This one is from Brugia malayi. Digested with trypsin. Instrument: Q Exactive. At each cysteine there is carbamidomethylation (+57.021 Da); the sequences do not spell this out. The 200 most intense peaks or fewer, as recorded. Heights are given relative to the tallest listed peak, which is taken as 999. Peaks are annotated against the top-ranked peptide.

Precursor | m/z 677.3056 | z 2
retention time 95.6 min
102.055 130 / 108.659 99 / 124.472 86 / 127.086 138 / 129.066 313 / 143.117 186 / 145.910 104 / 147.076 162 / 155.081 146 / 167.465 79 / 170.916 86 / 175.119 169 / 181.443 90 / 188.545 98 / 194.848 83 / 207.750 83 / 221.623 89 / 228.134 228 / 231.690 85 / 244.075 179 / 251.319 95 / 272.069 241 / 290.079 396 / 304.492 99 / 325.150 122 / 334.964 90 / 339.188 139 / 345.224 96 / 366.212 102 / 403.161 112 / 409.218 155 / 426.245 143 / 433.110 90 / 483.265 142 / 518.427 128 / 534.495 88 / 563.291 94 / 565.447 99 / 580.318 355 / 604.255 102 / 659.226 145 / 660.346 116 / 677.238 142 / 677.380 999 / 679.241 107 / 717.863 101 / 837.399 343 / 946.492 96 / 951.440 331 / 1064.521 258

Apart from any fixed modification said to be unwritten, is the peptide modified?
No.

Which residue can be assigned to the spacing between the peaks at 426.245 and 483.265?
Measured gap 57.020 versus residue mass 57.021: a match to glycine (G).

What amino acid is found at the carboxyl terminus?
Arginine, written R.

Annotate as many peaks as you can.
[(290.079, "b2+"), (580.318, "y6+"), (837.399, "y8+"), (951.440, "y9+"), (1064.521, "y10+"), (272.069, "b2-H2O+"), (228.134, "internal-IN"), (175.119, "y1+"), (409.218, "y4-NH3+"), (155.081, "internal-PG"), (659.226, "b5-H2O+"), (426.245, "y4+"), (483.265, "y5+"), (339.188, "y7++"), (127.086, "internal-PG-CO"), (102.055, "a1+"), (660.346, "y7-NH3+"), (403.161, "b3+"), (563.291, "y6-NH3+")]

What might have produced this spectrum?
ECINCPPGPPGR (confidence 0.99)

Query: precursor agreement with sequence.
The theoretical value, m/z 677.3055, yields a relative error of +0.1 ppm.